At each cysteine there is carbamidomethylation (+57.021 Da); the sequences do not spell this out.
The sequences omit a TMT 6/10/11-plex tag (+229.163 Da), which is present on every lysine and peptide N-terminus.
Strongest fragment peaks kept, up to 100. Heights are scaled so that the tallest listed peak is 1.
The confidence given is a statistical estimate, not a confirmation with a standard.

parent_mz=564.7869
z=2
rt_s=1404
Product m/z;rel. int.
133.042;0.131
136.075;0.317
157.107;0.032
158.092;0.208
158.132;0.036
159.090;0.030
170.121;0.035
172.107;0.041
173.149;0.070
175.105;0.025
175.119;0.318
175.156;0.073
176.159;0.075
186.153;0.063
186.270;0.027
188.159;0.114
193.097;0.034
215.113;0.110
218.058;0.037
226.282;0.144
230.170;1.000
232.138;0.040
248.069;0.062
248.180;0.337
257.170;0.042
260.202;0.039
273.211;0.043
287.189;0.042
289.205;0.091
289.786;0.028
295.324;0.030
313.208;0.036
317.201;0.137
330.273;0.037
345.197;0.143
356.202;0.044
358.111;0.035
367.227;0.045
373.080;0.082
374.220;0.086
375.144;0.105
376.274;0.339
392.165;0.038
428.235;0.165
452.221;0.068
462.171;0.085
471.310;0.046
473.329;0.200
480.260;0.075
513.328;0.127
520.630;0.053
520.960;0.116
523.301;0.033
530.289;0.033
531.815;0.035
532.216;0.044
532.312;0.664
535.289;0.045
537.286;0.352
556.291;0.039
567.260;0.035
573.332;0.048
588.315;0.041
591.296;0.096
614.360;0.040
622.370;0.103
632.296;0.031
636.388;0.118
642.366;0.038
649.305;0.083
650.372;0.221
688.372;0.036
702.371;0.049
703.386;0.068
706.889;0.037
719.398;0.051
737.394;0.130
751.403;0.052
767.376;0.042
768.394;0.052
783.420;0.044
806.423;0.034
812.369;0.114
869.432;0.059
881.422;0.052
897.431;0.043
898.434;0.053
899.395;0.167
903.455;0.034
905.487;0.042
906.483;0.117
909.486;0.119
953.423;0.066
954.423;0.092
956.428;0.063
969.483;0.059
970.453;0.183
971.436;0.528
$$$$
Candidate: SYGLSCGR 99%
Monoisotopic mass: 1127.5596 Da; Error: -0.3 ppm; Explained intensity: 38%; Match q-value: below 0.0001; Protein: RNA polymerase II elongation factor ELL (ELL, P55199); Position in protein: 9-16; Protein's organism: Homo sapiens; Neutral mass: 1127.559 Da
Peak assignments:
cleaved tag: 230.170
b3: 537.286
y1: 175.119
Imm-Y: 136.075
b4: 650.372
y1-NH3: 158.092
b1: 317.201
Imm-C(cam): 133.042
b5: 737.394
y7: 812.369
y2-NH3: 215.113
y3-NH3: 375.144
a4: 622.370
a1: 289.205
y4-NH3: 462.171
y6: 649.305
b2: 480.260
a6: 869.432
b5-H2O: 719.398
b6: 897.431
y2: 232.138
y3: 392.165
y1-H2O: 157.107

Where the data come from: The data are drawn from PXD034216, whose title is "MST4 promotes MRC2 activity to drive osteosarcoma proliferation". Sampled organism(s): Homo sapiens. Sample conditions: strain: SaOS-2; material: osteosarcoma cells; tmt mix: MST4 overexpression and empty vector control, three replicates each. Cleavage enzyme: trypsin. The peptide ions were fragmented by HCD; the mass spectrometer was Orbitrap Fusion.